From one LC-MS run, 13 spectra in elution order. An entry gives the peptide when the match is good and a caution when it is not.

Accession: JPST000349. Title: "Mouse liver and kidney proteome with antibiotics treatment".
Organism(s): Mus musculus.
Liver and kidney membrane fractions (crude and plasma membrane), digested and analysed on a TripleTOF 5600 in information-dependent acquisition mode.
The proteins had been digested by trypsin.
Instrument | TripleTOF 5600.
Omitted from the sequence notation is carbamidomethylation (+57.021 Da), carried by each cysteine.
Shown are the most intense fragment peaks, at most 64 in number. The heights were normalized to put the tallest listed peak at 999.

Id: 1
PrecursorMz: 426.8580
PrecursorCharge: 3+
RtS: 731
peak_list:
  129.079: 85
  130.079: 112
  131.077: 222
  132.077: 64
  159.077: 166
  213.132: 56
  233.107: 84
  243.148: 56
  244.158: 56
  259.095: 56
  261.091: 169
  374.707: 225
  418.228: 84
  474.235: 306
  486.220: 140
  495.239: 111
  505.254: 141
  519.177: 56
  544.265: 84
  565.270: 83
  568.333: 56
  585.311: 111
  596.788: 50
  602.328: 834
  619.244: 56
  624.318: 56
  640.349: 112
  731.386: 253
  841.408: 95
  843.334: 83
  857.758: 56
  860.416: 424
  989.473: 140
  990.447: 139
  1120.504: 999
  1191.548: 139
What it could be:
* SAMEEEPSRDK - 99%
Peaks accounted for:
  159.077 b2+
  259.095 internal EE
  261.091 internal ME
  486.220 y8-H2O++
  495.239 y8++
  519.177 internal MEEE
  585.311 y5-NH3+
  602.328 y5+
  731.386 y6+
  843.334 b8-H2O+
  860.416 y7+
  989.473 y8+
  1120.504 y9+
  1191.548 y10+

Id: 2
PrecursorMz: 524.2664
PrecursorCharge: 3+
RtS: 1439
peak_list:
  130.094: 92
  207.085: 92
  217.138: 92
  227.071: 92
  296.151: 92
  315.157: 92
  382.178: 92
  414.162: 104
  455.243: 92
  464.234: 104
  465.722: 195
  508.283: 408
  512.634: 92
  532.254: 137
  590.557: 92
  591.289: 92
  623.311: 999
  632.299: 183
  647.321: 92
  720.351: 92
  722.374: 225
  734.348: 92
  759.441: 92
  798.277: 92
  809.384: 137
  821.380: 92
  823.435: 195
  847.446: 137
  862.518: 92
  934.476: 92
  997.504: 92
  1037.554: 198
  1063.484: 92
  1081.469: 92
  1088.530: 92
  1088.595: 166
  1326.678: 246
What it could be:
* LMHTHQTVDFVSR - 99%
Peaks accounted for:
  217.138 a2+
  465.722 b8-H2O++
  508.283 y4+
  532.254 b9++
  623.311 y5+
  720.351 y12-H2O++
  722.374 y6+
  823.435 y7+
  934.476 y8-NH3+
  1063.484 b9+
  1088.530 y9+
  1326.678 y11+

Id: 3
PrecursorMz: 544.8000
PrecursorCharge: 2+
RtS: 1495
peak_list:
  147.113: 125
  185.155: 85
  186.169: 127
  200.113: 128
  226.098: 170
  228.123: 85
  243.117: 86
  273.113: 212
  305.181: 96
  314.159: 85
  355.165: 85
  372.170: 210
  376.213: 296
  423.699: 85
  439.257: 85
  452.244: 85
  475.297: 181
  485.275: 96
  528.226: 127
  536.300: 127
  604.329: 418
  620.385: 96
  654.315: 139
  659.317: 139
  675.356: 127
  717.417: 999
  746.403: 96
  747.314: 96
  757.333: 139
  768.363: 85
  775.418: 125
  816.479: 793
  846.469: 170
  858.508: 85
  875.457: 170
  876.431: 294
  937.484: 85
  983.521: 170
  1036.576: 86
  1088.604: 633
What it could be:
* SGQVLEVAGTK - 99%
Peaks accounted for:
  147.113 y1+
  305.181 y3+
  355.165 b4-NH3+
  376.213 y4+
  485.275 b5+
  604.329 y6+
  717.417 y7+
  816.479 y8+

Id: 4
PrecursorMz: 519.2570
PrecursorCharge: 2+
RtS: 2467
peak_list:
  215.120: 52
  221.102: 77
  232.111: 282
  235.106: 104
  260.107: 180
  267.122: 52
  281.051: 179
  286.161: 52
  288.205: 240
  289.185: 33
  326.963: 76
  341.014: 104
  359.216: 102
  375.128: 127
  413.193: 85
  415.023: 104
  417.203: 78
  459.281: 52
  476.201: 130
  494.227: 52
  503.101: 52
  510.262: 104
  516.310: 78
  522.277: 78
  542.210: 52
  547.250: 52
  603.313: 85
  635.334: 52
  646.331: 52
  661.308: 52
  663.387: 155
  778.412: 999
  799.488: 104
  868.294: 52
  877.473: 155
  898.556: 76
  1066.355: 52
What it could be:
* CVDFVEIR - 99%
Peaks accounted for:
  232.111 a2+
  260.107 b2+
  288.205 y2+
  375.128 b3+
  510.262 p-H2O++
  516.310 y4+
  663.387 y5+
  778.412 y6+
  877.473 y7+

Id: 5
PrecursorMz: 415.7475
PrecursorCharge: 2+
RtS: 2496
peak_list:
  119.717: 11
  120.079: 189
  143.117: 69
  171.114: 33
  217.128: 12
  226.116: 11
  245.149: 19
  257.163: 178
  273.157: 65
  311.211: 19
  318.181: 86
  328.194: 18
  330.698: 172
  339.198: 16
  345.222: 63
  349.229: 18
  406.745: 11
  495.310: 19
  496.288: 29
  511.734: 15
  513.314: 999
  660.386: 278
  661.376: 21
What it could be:
* GLFPAGIR - 90%
Peaks accounted for:
  120.079 Imm-F
  143.117 a2+
  171.114 b2+
  257.163 y5++
  318.181 b3+
  328.194 y3-NH3+
  330.698 y6++
  345.222 y3+
  406.745 p-H2O++
  496.288 y5-NH3+
  513.314 y5+
  660.386 y6+

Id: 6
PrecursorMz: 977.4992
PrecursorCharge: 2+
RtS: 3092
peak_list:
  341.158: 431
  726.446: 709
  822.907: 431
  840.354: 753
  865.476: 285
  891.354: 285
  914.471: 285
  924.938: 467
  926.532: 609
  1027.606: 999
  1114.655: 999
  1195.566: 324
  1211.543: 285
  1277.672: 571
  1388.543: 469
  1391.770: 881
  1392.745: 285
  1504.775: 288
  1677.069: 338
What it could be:
* STCTINYSTSLPLAQGIK - 60%
Peaks accounted for:
  726.446 y7+
  840.354 b7+
  1027.606 y10+
  1114.655 y11+
  1211.543 b11-NH3+
  1391.770 y13+

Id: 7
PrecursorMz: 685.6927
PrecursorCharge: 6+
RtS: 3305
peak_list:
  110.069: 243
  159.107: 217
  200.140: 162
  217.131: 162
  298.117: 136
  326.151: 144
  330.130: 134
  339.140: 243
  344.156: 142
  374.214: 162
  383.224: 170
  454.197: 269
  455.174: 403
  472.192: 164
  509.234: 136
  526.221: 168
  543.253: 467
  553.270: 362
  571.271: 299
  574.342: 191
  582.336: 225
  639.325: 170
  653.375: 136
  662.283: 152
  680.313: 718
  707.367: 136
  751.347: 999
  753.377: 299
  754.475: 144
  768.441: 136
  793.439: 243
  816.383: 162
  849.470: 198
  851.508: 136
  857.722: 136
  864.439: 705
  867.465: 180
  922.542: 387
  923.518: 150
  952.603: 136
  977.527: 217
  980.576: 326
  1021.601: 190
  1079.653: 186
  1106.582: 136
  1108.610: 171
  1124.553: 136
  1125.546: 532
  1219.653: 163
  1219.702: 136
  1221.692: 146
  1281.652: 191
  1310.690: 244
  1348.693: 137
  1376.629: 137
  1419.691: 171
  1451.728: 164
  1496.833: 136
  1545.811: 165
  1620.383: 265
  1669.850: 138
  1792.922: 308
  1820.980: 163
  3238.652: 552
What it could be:
* QIDDVLSVASVRPAVLQVECHPYLAQNELIAHCHAR - 90%
Peaks accounted for:
  110.069 Imm-H
  374.214 internal PYL
  383.224 y3+
  454.197 b4-H2O+
  455.174 b4-NH3+
  526.221 y4-NH3+
  543.253 y4+
  553.270 b5-H2O+
  571.271 b5+
  680.313 y5+
  751.347 y6+
  753.377 b7-H2O+
  864.439 y7+
  977.527 y8+
  1106.582 y9+
  1348.693 y11+
  1419.691 y12+
  1669.850 y29++
  1792.922 y15+

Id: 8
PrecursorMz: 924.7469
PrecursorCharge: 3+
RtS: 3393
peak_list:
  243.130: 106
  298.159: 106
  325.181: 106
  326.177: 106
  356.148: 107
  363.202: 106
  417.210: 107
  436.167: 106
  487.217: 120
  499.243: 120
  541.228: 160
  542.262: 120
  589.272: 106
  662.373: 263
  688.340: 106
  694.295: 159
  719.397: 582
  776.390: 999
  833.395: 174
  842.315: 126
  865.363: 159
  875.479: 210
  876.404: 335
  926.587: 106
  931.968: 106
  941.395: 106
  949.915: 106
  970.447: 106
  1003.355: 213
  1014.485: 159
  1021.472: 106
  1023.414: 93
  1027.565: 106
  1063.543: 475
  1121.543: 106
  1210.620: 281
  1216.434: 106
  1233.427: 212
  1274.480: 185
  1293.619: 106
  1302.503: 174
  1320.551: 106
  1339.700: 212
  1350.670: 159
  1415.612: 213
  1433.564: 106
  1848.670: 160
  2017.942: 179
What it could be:
* ESGYCTGHEPDSLEFSTVGGWISTR - 90%
Peaks accounted for:
  363.202 y3+
  662.373 y5+
  719.397 y6+
  776.390 y7+
  875.479 y8+
  1003.355 b9-H2O+
  1063.543 y10+
  1210.620 y11+
  1233.427 b11+
  1433.564 b13+
  2017.942 y18+

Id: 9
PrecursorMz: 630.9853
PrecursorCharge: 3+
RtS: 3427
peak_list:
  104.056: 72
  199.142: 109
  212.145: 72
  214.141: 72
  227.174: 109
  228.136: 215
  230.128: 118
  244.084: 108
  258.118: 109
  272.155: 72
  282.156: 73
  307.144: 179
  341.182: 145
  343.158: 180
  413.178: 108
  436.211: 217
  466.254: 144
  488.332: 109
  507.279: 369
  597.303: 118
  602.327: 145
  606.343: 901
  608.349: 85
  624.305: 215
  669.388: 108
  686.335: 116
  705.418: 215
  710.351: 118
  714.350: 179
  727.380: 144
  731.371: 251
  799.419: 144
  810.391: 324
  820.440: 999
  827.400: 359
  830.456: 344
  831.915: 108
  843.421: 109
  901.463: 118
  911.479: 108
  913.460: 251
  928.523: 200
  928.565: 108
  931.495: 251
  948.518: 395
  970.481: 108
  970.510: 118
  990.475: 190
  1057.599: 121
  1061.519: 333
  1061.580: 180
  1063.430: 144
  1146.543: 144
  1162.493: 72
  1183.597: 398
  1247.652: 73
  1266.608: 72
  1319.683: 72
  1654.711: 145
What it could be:
* ILYPDEVACVVPEVCK - 90%
Peaks accounted for:
  227.174 b2+
  307.144 y2+
  602.327 b5+
  714.350 y6-NH3+
  731.371 b6+
  830.456 y7+
  901.463 b8+
  990.475 y8+
  1061.519 y9+
Another precursor seems to contribute: NLINDAGEIQDVVATSTK [z=3] - b2+ 228.136, y5+ 507.279, y7+ 705.418, y8+ 820.440, y12+ 1247.652

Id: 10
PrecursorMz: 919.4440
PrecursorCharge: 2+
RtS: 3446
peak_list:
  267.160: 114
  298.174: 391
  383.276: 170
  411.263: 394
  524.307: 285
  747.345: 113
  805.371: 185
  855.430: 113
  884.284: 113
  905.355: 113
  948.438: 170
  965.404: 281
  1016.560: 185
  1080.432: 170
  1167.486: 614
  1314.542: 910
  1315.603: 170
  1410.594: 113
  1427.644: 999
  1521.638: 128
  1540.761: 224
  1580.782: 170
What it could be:
* SPLIIFSDCNMENAVK - 90%
Peaks accounted for:
  298.174 b3+
  411.263 b4+
  965.404 y8+
  1080.432 y9+
  1167.486 y10+
  1314.542 y11+
  1410.594 y12-NH3+
  1427.644 y12+

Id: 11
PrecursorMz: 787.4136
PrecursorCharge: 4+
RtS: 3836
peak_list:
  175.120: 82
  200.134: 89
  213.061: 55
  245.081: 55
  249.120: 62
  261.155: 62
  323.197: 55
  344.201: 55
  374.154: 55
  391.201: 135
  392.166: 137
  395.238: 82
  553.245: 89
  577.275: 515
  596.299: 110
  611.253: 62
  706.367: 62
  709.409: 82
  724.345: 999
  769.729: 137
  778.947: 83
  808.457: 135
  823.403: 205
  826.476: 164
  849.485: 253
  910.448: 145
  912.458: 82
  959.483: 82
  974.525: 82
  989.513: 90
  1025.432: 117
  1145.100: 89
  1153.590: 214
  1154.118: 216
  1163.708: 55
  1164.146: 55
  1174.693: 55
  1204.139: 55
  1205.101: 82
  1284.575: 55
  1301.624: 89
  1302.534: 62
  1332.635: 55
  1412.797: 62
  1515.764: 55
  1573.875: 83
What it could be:
* QVIASDLVLHHPHALTLFEDSVFWTDR - 90%
Peaks accounted for:
  175.120 y1+
  391.201 y3+
  395.238 b4-NH3+
  577.275 y4+
  596.299 b6-H2O+
  724.345 y5+
  808.457 b8-H2O+
  823.403 y6+
  826.476 b8+
  910.448 y7+
  912.458 y23+++
  1153.590 b21-H2O++
  1154.118 b21-NH3++
  1284.575 y10-NH3+

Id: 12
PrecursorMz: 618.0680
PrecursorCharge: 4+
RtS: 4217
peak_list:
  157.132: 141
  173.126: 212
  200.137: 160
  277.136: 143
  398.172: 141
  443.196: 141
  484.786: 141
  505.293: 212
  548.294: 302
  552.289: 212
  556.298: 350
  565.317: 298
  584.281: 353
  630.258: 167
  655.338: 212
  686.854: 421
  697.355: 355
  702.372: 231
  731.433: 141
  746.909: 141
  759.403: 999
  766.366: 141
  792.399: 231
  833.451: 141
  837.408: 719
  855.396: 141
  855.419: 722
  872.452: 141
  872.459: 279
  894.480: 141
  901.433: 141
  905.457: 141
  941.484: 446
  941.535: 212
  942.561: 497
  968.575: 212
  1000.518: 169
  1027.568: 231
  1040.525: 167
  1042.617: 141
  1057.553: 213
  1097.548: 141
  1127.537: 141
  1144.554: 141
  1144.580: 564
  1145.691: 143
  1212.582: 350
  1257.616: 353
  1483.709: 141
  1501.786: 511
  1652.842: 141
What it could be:
* AFDHILSAIEDISGQIGHNYLR - 99%
Peaks accounted for:
  548.294 y4-NH3+
  565.317 y4+
  584.281 b5+
  686.854 y12++
  697.355 b6+
  702.372 y5+
  759.403 y6+
  855.419 b8+
  872.459 y7+
  1000.518 y8+
  1040.525 y9-NH3+
  1057.553 y9+
  1097.548 b10+
  1127.537 y10-NH3+
  1144.580 y10+
  1212.582 b11+
  1483.709 y13-H2O+

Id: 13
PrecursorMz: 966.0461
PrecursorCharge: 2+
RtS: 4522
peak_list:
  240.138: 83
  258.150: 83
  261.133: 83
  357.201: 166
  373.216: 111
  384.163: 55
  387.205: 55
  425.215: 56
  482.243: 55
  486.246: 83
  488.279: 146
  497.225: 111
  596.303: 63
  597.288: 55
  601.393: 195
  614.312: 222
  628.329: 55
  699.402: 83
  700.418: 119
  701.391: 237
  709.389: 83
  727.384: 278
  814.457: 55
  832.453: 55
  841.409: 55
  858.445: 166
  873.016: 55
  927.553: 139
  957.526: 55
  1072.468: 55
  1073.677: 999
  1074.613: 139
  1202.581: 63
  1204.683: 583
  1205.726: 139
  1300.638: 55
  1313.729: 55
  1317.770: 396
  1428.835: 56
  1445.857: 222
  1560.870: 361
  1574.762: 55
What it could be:
* VSAIDQLMPYLVLDILK - 90%
Peaks accounted for:
  240.138 b3-H2O+
  596.303 b6-H2O+
  597.288 b6-NH3+
  601.393 y5+
  614.312 b6+
  699.402 a7+
  701.391 internal PYLVLD
  709.389 b7-H2O+
  727.384 b7+
  841.409 b8-NH3+
  858.445 b8+
  873.016 y15++
  957.526 p-NH3++
  1073.677 y9+
  1204.683 y10+
  1317.770 y11+
  1428.835 y12-NH3+
  1445.857 y12+
  1560.870 y13+